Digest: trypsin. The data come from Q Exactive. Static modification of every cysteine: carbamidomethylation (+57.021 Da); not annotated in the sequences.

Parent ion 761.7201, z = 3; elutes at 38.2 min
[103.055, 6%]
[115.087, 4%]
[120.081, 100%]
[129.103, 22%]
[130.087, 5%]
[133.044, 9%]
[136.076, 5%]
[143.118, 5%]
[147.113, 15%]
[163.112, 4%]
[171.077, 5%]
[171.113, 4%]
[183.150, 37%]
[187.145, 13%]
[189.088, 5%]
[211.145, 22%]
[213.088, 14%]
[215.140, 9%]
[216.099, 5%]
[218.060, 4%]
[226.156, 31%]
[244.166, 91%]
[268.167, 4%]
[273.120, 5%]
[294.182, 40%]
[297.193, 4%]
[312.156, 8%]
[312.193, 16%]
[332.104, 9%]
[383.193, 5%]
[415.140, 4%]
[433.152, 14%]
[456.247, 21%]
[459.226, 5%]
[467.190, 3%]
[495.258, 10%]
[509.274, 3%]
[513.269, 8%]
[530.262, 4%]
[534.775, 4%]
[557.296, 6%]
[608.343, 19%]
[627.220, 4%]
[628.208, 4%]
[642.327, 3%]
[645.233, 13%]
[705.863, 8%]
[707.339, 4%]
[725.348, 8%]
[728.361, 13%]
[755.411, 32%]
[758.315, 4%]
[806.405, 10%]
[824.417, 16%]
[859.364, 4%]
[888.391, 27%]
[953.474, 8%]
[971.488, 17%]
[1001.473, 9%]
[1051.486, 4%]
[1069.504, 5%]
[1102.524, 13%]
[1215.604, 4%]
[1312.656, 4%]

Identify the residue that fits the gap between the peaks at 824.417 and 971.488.
The residue mass of phenylalanine (F) is 147.068, which matches the gap of 147.071.

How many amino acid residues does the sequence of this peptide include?
A total of 21 residues.

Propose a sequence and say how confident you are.
ESPKAPDVFPLTICGNTPDPK (confidence 99%)

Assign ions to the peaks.
| m/z | ion |
|---|---|
| 147.113 | y1 +K |
| 244.166 | y2 +P |
| 456.247 | y4 +PD |
| 557.296 | y5 +T |
| 728.361 | y7 +GN |
| 888.391 | y8 +C |
| 1001.473 | y9 +I |
| 1102.524 | y10 +T |
| 1215.604 | y11 +L |
| 1312.656 | y12 +P |
| 513.269 | b5 |
| 725.348 | b7 +PD |
| 824.417 | b8 +V |
| 971.488 | b9 +F |
| 534.775 | b10(2+) +P |
| 129.103 | y1-H2O |
| 130.087 | y1-NH3 |
| 226.156 | y2-H2O |
| 495.258 | b5-H2O |
| 707.339 | b7-H2O |
| 806.405 | b8-H2O |
| 953.474 | b9-H2O |
| 189.088 | a2 |
| 183.150 | int. PL-CO |
| 187.145 | int. LT-CO |
| 211.145 | int. PL |
| 213.088 | int. PD |
| 215.140 | int. LT |
| 216.099 | int. NT |
| 218.060 | int. CG |
| 273.120 | int. GNT |
| 294.182 | int. PLT-H2O |
| 297.193 | int. PKA |
| 312.156 | int. PDV |
| 312.193 | int. PLT |
| 332.104 | int. CGN |
| 383.193 | int. APDV |
| 433.152 | int. CGNT |
| 459.226 | int. PDVF |
| 509.274 | int. PKAPD |
| 608.343 | int. PKAPDV |
| 642.327 | int. PLTICG |
| 120.081 | Imm-F |
| 133.044 | Imm-C(cam) |

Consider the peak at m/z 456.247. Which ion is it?
The peak at m/z 456.247 is the ion y4, which here means the last 4 residues (PDPK), charge 1+.

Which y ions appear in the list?
y1, y2, y4, y5, y7, y8, y9, y10, y11 and y12.

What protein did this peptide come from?
Immunoglobulin heavy constant mu (IGHM, H9GZQ9), residues 131 to 151.